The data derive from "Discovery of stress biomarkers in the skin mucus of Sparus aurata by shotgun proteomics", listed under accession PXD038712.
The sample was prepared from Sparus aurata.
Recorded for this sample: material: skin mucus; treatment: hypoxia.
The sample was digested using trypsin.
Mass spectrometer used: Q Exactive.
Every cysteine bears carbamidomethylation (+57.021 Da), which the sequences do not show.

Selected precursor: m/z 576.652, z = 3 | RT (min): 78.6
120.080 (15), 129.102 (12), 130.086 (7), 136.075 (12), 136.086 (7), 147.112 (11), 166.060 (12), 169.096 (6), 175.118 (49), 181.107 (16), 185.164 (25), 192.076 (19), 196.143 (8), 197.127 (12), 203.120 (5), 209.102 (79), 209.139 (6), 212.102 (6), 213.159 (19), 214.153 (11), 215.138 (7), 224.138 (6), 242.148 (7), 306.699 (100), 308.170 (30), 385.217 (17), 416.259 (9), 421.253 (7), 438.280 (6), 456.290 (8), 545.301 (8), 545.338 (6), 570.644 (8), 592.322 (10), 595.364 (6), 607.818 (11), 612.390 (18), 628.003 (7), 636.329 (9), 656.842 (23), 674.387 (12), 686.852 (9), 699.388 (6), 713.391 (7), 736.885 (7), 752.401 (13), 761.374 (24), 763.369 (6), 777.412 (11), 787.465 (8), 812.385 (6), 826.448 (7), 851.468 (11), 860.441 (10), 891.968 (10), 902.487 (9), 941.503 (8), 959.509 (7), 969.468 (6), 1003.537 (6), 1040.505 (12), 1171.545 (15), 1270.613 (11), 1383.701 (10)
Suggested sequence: VRDRLEVVSEELQR (very strong)
Backbone bonds with an ion: 8 of 13; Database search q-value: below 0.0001; Protein's organism: Sparus aurata; Precursor neutral mass: 1726.934 Da; Residues whose order the peaks leave open: V1-R2, D3-E6, S9-E10
What each peak is:
120.080 b2-NH3++
175.118 y1
385.217 b6++
416.259 y3
545.301 y4
570.644 precursor-H2O+++
592.322 b10++
656.842 b11++
713.391 b12++
736.885 y12++
752.401 b6-NH3
761.374 y6
777.412 b13++
851.468 b7-NH3
860.441 y7
941.503 y8-H2O
959.509 y8